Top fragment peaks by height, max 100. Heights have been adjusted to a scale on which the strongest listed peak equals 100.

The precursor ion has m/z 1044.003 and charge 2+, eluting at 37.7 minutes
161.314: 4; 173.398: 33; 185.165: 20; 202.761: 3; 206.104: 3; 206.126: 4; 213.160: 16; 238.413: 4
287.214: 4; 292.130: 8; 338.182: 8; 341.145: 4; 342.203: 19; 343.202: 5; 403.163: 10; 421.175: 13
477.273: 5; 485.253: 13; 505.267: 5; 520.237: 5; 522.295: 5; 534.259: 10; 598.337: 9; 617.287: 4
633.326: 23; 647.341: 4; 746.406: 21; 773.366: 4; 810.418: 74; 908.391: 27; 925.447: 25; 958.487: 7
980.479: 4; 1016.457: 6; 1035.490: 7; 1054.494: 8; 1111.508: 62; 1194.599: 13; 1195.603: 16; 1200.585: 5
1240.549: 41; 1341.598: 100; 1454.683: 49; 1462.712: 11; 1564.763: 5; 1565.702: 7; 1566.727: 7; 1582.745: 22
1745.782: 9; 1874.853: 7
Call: VIEYQITEGEDPDLFYR
How sure: 0.99
Competing matches: none in contention
Modified residues: none
Molecular formula: C95H139N21O32
Calculated mass: 2085.9895 Da
Bonds covered: 13 of 16
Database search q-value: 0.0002
Protein match: Transposase DDE domain protein (FEAC_25680, A0A0D8FRS7)
Protein positions: 277-293
Taxon: Ferrimicrobium acidiphilum
Labelled peaks: 338.182 is y2; 485.253 is y3; 598.337 is y4; 810.418 is y6; 925.447 is y7; 1054.494 is y8; 1111.508 is y9; 1240.549 is y10; 1341.598 is y11; 1454.683 is y12; 1582.745 is y13; 1874.853 is y15; 213.160 is b2; 342.203 is b3; 505.267 is b4; 633.326 is b5; 746.406 is b6; 1565.702 is y13-17; 958.487 is b8-18; 185.165 is a2; 477.273 is a4; 1035.490 is parent-17^2+; 292.130 is int. YQ; 403.163 is int. EYQ-18; 421.175 is int. EYQ; 534.259 is int. IEYQ

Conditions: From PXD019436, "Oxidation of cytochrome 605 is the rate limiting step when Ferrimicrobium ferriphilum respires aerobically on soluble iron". Source species: Ferrimicrobium acidiphilum DSM 19497. Recorded for this sample: run type: fraction series; strain: DSM 19497; material: cells; fraction: basic reverse phase fraction 07. Enzyme: trypsin. These are HCD spectra acquired on Orbitrap Fusion.